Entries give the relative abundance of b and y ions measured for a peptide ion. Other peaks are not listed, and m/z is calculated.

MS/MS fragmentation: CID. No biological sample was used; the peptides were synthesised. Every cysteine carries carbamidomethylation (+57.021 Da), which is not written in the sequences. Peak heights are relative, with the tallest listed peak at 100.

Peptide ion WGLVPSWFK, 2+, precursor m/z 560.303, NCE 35
244.108 15 = b2;
294.181 5 = y2;
357.192 30 = b3;
456.261 38 = b4;
553.313 2 = b5;
664.345 100 = y5;
763.414 30 = y6;
826.425 2 = b7;
876.498 15 = y7;
933.519 9 = y8;
973.493 5 = b8

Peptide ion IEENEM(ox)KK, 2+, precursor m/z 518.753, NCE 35
243.134 50 = b2;
275.208 3 = y2;
372.177 11 = b3;
397.689 47 = y6 2+;
422.243 17 = y3;
462.211 72 = y7 2+;
486.219 11 = b4;
551.286 8 = y4;
615.262 8 = b5;
665.329 39 = y5;
794.371 100 = y6;
890.392 8 = b7;
923.414 17 = y7

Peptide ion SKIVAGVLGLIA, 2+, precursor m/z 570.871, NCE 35
203.139 17 = y2;
216.134 12 = b2;
316.223 2 = y3;
328.211 1 = b7 2+;
329.218 11 = b3;
373.245 7 = y4;
384.753 3 = b8 2+;
413.263 8 = b9 2+;
428.287 29 = b4;
469.805 26 = b10 2+;
486.329 53 = y5;
499.324 36 = b5;
526.347 100 = b11 2+;
527.355 71 = y11 2+;
556.345 44 = b6;
585.397 6 = y6;
642.419 19 = y7;
655.414 57 = b7;
713.456 29 = y8;
768.498 34 = b8;
812.524 15 = y9;
825.519 5 = b9;
925.608 10 = y10;
938.603 82 = b10;
1051.687 3 = b11

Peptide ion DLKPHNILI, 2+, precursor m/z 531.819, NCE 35
227.637 2 = b4 2+;
229.118 7 = b2;
245.186 14 = y2;
296.166 3 = b5 2+;
353.716 5 = y6 2+;
357.213 3 = b3;
409.730 41 = b7 2+;
417.763 10 = y7 2+;
454.266 4 = b4;
466.272 100 = b8 2+;
472.313 2 = y4;
474.305 21 = y8 2+;
591.325 6 = b5;
609.372 1 = y5;
705.368 5 = b6;
706.425 17 = y6;
818.452 28 = b7;
834.520 5 = y7;
931.536 6 = b8

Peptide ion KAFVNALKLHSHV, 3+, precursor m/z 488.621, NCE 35
200.139 2 = b2;
240.122 2 = y4 2+;
255.145 8 = y2;
296.664 6 = y5 2+;
316.182 2 = b6 2+;
342.177 12 = y3;
360.711 7 = y6 2+;
372.724 1 = b7 2+;
417.253 5 = y7 2+;
446.276 4 = b4;
452.772 19 = y8 2+;
479.236 22 = y4;
493.313 1 = b9 2+;
509.793 10 = y9 2+;
559.327 15 = y10 2+;
560.319 7 = b5;
561.843 13 = b10 2+;
592.320 21 = y5;
605.359 11 = b11 2+;
631.356 9 = b6;
632.862 45 = y11 2+;
668.380 100 = y12 2+;
673.888 34 = b12 2+;
720.415 13 = y6;
744.440 10 = b7;
833.499 4 = y7;
872.535 3 = b8;
904.536 1 = y8;
1018.579 2 = y9

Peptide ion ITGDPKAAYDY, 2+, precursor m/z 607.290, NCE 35
182.081 7 = y1;
215.139 17 = b2;
297.108 32 = y2;
387.187 49 = b4;
414.200 3 = y7 2+;
459.240 2 = b9 2+;
460.171 12 = y3;
471.714 1 = y8 2+;
484.240 2 = b5;
500.225 2 = y9 2+;
516.753 81 = b10 2+;
531.209 4 = y4;
550.748 6 = y10 2+;
612.335 1 = b6;
683.372 6 = b7;
730.341 2 = y6;
754.409 21 = b8;
827.393 100 = y7;
917.473 73 = b9;
942.420 5 = y8;
999.442 65 = y9;
1032.500 60 = b10;
1100.490 7 = y10

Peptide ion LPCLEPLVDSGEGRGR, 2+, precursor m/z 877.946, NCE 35
371.175 8 = b3;
388.242 2 = y3;
445.263 10 = y4;
466.731 2 = y9 2+;
484.259 5 = b4;
571.799 20 = y11 2+;
613.301 24 = b5;
631.327 8 = y6;
636.321 1 = y12 2+;
692.863 9 = y13 2+;
710.354 6 = b6;
718.359 100 = y7;
762.380 2 = b14 2+;
772.878 29 = y14 2+;
790.891 2 = b15 2+;
821.404 13 = y15 2+;
823.438 31 = b7;
833.386 11 = y8;
922.507 5 = b8;
932.454 2 = y9;
1037.534 58 = b9;
1124.566 12 = b10;
1142.591 29 = y11;
1271.634 1 = y12;
1310.630 6 = b12;
1367.651 3 = b13;
1384.718 2 = y13;
1523.752 2 = b14;
1580.774 5 = b15

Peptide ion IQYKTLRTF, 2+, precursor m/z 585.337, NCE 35
166.086 1 = y1;
242.150 32 = b2;
267.134 2 = y2;
374.224 1 = b6 2+;
405.213 14 = b3;
423.235 9 = y3;
452.274 19 = b7 2+;
464.766 30 = y7 2+;
502.798 70 = b8 2+;
528.795 20 = y8 2+;
533.308 3 = b4;
536.319 18 = y4;
634.356 6 = b5;
637.367 57 = y5;
747.440 4 = b6;
765.462 37 = y6;
903.541 4 = b7;
928.525 100 = y7;
1004.589 8 = b8;
1056.584 1 = y8